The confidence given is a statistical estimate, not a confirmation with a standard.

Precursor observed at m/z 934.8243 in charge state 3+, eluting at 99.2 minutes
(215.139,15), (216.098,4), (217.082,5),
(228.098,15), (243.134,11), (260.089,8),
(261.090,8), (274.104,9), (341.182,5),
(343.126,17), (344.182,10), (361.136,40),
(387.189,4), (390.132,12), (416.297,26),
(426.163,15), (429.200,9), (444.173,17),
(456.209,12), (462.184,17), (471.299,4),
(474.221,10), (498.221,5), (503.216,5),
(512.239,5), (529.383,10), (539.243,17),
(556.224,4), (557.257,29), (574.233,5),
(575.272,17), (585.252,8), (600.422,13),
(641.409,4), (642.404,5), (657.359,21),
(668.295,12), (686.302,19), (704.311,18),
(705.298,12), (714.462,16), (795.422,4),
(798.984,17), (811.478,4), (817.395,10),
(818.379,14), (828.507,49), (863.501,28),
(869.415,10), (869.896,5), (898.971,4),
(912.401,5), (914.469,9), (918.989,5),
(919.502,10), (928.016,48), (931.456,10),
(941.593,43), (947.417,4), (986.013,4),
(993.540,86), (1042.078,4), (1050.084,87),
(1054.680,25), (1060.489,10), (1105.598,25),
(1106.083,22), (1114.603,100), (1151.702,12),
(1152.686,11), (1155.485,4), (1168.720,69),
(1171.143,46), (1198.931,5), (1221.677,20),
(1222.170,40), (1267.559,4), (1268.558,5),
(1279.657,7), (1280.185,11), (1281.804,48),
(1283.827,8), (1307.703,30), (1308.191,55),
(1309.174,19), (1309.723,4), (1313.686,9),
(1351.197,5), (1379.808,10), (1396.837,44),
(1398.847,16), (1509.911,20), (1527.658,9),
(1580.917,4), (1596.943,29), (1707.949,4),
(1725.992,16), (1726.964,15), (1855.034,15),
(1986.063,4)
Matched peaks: 416.30 y3, 529.38 y4, 600.42 y5, 714.46 y6, 828.51 y7, 941.59 y8, 471.30 y8 2+, 1054.68 y9, 1168.72 y10, 1281.80 y11, 641.41 y11 2+, 1396.84 y12, 1509.91 y13, 1596.94 y14, 798.98 y14 2+, 1725.99 y15, 863.50 y15 2+, 1855.03 y16, 928.02 y16 2+, 1986.06 y17, 993.54 y17 2+, 1050.08 y18 2+, 1114.60 y19 2+, 1171.14 y20 2+, 1221.68 y21 2+, 1307.70 y23 2+, 1351.20 y24 2+, 361.14 b4, 462.18 b5, 575.27 b6, 704.31 b7, 817.40 b8, 811.48 y7-NH3, 1151.70 y10-NH3, 1379.81 y12-NH3, 919.50 y16-NH3 2+, 1105.60 y19-H2O 2+, 1106.08 y19-NH3 2+, 228.10 b3-H2O, 343.13 b4-H2O, 444.17 b5-H2O, 557.26 b6-H2O, 686.30 b7-H2O, 215.14 internal-TL, 217.08 internal-DT, 243.13 internal-LE, 260.09 internal-SGD, 261.09 internal-ME, 274.10 internal-GDT, 344.18 internal-TLE, 387.19 internal-GDTL, 390.13 internal-MEE, 503.22 internal-ELME, 1222.17 y21 2+ M+1
Potential peptides:
1. TSGDTLELMEESLDINLLNNAIRLK (0.99)
Modifications: none | Formula: C119H204N32O43S | Calculated monoisotopic mass: 2801.4481 Da | From protein: Nuclear pore complex protein Nup160 (NUP160, Q12769) | Protein's organism: Homo sapiens | Measured neutral mass: 2801.451 Da | Residues the ladder does not order: G3-D4, R23-K25

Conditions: The sample originates from Homo sapiens. The sample: strain: U2OS; treatment: hydroxyurea; time: 24 h; extract: His10-SUMO-2 conjugate purification (denaturing). Protease: trypsin. The method of fragmentation was HCD.